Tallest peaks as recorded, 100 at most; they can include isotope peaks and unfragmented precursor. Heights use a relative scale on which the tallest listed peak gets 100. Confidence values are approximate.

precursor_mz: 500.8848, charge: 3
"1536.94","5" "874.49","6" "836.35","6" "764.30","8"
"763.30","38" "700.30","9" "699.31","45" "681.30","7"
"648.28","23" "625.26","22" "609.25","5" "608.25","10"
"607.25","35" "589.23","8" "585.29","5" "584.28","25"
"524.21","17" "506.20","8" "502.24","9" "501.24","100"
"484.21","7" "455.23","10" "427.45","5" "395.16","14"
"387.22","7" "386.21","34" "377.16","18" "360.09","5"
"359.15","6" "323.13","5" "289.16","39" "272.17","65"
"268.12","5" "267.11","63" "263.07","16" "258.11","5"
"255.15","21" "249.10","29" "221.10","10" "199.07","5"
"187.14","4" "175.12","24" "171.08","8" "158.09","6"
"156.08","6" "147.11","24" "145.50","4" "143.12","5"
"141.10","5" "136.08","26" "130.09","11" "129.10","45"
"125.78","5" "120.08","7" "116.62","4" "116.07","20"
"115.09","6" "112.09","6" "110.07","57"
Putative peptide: EHQETLDM(ox)DNPR
Conf.: 0.99
Molecular formula: C59H93N19O25S
Theoretical neutral mass: 1499.6311 Da
Bonds covered: 9 of 11
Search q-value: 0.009
Source protein: Cytochrome P450 2C55 (Cyp2c55, Q9D816)
Species: Mus musculus
Residues whose order the peaks leave open: E1-H2, M8-D9
Peak assignments:
imm H 110.07
imm R-NH3 112.09
y(1)-NH3 158.09
y(1) 175.12
b(2)-H2O 249.10
y(2)-NH3 255.15
internal QE 258.11
internal DM(ox) 263.07
b(2) 267.11
b(2) iso1 268.12
y(2) 272.17
internal QET 359.15
b(3)-H2O 377.16
y(3) 386.21
y(3) iso1 387.22
b(3) 395.16
y(4)-NH3 484.21
b(4)-H2O 506.20
b(4) 524.21
y(5)-CH4SO 584.28
y(5)-CH4SO iso1 585.29
b(5)-H2O 607.25
b(5)-H2O iso1 608.25
b(5)-H2O iso2 609.25
b(5) 625.26
y(5) 648.28
y(6)-CH4SO 699.31
y(6)-CH4SO iso1 700.30
y(6) 763.30
y(6) iso1 764.30
b(7)-NH3 836.35

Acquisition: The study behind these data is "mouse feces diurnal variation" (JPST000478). The origin of the sample is Mus musculus. Fecal metaproteome; shotgun LC-MS/MS on a Q Exactive. Sample details: material: feces. Digestion was done with trypsin. Spectra were acquired on Q Exactive.